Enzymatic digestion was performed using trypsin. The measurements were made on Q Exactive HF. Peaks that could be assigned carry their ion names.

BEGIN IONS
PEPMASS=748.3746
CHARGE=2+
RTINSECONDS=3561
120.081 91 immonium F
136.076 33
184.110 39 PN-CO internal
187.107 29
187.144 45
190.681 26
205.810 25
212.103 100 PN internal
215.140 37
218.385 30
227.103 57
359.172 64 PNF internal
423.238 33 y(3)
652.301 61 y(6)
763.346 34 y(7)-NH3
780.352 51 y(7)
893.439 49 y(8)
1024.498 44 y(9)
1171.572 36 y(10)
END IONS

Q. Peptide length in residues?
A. Peptide length = 13 residues.

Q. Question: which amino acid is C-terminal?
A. R, that is, arginine.

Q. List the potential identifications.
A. IPNFMLQGGDFTR - strong, 85%; else IPNFMIQGGDFTR - very weak, 15%